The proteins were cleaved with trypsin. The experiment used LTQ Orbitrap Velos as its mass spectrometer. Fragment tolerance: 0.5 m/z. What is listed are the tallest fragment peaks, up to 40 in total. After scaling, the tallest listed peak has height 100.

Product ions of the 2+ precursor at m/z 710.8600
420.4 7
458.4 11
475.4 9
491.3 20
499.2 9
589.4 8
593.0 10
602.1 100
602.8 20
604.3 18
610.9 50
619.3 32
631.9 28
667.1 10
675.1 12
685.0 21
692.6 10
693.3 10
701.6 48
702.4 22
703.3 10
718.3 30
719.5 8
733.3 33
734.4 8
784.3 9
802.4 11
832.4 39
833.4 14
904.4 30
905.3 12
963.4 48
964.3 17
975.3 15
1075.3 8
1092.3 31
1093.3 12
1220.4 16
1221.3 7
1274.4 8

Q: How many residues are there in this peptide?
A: 12 amino acid residues.

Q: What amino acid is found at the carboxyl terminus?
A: Residue: lysine (K).

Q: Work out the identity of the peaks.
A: 475.4 = y4, 604.3 = y5, 733.3 = y6, 832.4 = y7, 963.4 = y8, 1092.3 = y9, 610.9 = y10^2+, 589.4 = b5, 1274.4 = b11, 701.6 = p-H2O^2+, 734.4 = y6 iso1, 833.4 = y7 iso1, 964.3 = y8 iso1, 1093.3 = y9 iso1

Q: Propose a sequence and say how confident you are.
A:
#1 SIQEMVEEEKAK	probable

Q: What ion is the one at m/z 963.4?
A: The peak at m/z 963.4 comes from y8, that is, the last 8 residues (MVEEEKAK), charge 1+.

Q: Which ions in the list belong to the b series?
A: b5 and b11.

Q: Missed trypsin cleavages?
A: The count is 1, after K10.